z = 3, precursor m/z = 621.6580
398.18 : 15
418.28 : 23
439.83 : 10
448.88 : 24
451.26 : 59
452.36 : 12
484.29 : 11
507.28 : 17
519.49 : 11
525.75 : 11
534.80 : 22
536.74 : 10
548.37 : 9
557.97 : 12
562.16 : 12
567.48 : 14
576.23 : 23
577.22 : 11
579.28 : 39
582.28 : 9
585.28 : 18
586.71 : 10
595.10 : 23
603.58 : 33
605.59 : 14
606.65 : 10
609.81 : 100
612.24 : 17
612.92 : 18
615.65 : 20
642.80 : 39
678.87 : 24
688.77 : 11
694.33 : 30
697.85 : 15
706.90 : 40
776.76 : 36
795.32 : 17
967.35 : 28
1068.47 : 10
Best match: MAHEGALTGVTTDQK[TMTpro]
Assignment confidence: 99%
Lower-ranked matches: -
Modified residues: a TMTpro tag on K15
Precursor mass error: -0.4 ppm
Matched intensity: 50%
Protein's organism: Homo sapiens
Precursor neutral mass: 1861.952 Da
Fragment assignments: 398.18 y4^2+; 448.88 y5^2+; 451.26 y1; 452.36 y1 isotope; 484.29 b10^2+; 525.75 b11-H2O^2+; 534.80 b11^2+; 576.23 b12-H2O^2+; 579.28 y2; 585.28 b12^2+; 615.65 precursor-H2O^3+; 642.80 b13^2+; 694.33 y3; 697.85 y11^2+ or b14-H2O^2+; 706.90 b14^2+; 795.32 y4; 967.35 b10; 1068.47 b11

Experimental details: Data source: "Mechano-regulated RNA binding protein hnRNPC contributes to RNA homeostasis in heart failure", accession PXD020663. The sample was prepared from Homo sapiens. The peptides come from proteins digested with trypsin. MS instrument: Orbitrap Fusion Lumos | fragmentation: CID. Fragment masses are of low resolution, good to about 0.5 m/z.